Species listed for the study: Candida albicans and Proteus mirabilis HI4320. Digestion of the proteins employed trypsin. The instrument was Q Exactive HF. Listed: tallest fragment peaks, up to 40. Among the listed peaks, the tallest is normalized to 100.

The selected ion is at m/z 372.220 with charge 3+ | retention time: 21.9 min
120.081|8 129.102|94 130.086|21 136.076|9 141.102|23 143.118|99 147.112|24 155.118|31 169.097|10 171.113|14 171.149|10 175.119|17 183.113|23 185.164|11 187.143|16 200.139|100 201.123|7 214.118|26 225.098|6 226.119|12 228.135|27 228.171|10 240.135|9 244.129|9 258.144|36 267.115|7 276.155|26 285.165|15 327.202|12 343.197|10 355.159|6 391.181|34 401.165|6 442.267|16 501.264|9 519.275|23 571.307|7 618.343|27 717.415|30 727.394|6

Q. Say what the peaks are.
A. 129.102 -> y1-H2O | 130.086 -> y1-NH3 | 143.118 -> a2 | 147.112 -> y1 | 171.113 -> b2 | 258.144 -> y2-H2O | 276.155 -> y2 | 327.202 -> internal VNI | 343.197 -> internal VKD | 391.181 -> y3 | 442.267 -> internal VVKD | 501.264 -> y4-H2O | 519.275 -> y4 | 618.343 -> y5 | 717.415 -> y6

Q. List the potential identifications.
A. AVNIVVKDEK (99%)

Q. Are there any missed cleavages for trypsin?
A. 1 missed, following K7.

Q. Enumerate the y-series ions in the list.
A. y1, y2, y3, y4, y5 and y6.

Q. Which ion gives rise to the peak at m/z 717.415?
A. At m/z 717.415 the ion is y6, which denotes the last 6 residues (VVKDEK), charge 1+.

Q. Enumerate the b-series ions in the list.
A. b2.